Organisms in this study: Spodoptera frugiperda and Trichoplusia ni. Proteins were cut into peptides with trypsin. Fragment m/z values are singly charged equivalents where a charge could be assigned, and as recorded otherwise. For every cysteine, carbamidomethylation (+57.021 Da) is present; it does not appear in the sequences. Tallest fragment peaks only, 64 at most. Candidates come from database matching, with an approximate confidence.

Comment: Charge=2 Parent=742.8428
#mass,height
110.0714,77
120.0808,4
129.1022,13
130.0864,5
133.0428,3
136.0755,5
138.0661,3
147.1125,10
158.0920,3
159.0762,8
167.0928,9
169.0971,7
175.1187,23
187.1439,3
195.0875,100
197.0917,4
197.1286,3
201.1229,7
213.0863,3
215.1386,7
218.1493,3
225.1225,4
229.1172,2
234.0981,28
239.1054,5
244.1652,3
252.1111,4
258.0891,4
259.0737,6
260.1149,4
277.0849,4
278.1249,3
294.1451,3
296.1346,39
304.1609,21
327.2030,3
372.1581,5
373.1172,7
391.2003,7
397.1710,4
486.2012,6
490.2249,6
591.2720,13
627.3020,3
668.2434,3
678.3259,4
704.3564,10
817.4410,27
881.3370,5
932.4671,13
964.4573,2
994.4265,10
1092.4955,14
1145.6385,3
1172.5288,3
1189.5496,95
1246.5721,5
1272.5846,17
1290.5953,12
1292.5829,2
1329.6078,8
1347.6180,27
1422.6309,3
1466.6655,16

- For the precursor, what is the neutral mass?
  1483.671 Da, calculated as (m/z − 1.00728) × 2.

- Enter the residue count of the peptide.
  It contains 13 residues.

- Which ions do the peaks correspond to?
  Imm-H 110.0714, Imm-C(cam) 133.0428, y1-NH3 158.0920, internal GT 159.0762, a2 167.0928, y1 175.1187, internal IT-CO 187.1439, b2 195.0875, internal IT-H2O 197.1286, internal DL-CO 201.1229, internal IT 215.1386, internal DL 229.1172, internal PC 258.0891, b3-H2O 278.1249, b3 296.1346, y2 304.1609, internal PCD 373.1172, internal PCDL 486.2012, y4 490.2249, y5 591.2720, b6 668.2434, y6 704.3564, y7 817.4410, y8 932.4671, y9 1092.4955, y10-NH3 1172.5288, y10 1189.5496, y11-H2O 1272.5846, y11 1290.5953, y12-H2O 1329.6078, y12 1347.6180

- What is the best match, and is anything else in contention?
  * HGTPCDLITGEER, 99%